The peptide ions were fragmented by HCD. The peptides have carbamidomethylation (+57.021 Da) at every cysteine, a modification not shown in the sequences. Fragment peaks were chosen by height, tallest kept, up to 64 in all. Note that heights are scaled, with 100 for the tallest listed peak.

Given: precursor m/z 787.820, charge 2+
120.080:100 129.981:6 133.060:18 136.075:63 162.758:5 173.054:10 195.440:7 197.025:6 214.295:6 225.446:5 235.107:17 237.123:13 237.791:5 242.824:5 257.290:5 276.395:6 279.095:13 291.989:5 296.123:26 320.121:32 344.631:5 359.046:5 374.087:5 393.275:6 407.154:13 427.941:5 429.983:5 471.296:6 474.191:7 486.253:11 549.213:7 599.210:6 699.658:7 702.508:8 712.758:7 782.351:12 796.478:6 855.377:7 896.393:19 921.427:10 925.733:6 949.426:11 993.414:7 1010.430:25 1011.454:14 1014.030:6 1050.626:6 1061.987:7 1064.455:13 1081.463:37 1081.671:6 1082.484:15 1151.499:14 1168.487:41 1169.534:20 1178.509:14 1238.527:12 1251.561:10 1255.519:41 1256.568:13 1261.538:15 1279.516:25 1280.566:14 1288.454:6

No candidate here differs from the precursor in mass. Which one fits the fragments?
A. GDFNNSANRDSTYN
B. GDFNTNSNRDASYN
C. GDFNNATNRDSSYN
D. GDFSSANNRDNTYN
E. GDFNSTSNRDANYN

The answer is D, GDFSSANNRDNTYN. Matched b and y ion counts: 6 for A, 6 for B, 6 for C, 14 for D and 6 for E.

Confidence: high, 90%
Assigned peaks: immonium F 120.080; y1+ 133.060; immonium Y 136.075; b2+ 173.054; FS internal 235.107; y2-NH3+ 279.095; y2+ 296.123; b3+ 320.121; b4+ 407.154; y6+ 782.351; y7+ 896.393; b9+ 949.426; y8-NH3+ 993.414; y8+ 1010.430; b10+ 1064.455; y9+ 1081.463; y10+ 1168.487; y11-NH3+ 1238.527; y11+ 1255.519; b12-H2O+ 1261.538; b12+ 1279.516